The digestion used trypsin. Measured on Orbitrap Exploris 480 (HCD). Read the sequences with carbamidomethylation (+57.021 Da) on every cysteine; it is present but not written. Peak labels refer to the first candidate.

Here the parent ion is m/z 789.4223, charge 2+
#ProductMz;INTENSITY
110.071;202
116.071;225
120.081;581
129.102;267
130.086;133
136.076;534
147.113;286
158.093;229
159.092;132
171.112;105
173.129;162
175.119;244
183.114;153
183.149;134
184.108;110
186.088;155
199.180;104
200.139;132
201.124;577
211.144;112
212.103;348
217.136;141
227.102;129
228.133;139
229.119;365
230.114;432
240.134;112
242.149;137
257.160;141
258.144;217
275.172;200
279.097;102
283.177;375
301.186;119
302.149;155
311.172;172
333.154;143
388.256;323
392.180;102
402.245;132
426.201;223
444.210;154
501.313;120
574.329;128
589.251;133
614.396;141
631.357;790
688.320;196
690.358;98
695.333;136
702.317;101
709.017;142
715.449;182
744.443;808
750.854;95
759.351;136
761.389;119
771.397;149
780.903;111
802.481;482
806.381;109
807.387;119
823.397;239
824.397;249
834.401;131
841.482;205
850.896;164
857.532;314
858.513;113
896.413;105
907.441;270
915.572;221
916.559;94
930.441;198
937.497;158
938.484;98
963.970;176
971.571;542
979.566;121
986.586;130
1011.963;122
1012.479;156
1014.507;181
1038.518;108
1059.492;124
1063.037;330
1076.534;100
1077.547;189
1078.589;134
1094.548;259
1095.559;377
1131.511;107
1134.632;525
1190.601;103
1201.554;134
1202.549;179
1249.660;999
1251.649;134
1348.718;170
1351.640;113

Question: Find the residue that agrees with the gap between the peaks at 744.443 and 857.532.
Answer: The difference is 113.089, which corresponds to leucine or isoleucine (L/I), residue mass 113.084.

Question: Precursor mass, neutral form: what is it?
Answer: The value is 1576.830 Da, the product of (m/z − 1.00728) and 2.

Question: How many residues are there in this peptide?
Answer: 14 amino acid residues.

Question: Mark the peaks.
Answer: 147.113: y1 | 275.172: y2 | 388.256: y3 | 631.357: y5 | 744.443: y6 | 857.532: y7 | 971.571: y8 | 1134.632: y9 | 1249.660: y10 | 1348.718: y11 | 230.114: b3 | 444.210: b5 | 834.401: b8 | 129.102: y1-H2O | 130.086: y1-NH3 | 257.160: y2-H2O | 258.144: y2-NH3 | 212.103: b3-H2O | 311.172: b4-H2O | 426.201: b5-H2O | 780.903: precursor-NH3 2+ | 136.076: Imm-Y | 159.092: Imm-W

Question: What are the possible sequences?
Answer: AGTVDYNILGWLQK
How sure: 0.99

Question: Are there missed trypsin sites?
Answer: Count: 0.

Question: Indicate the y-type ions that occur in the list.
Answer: y1, y2, y3, y5, y6, y7, y8, y9, y10 and y11.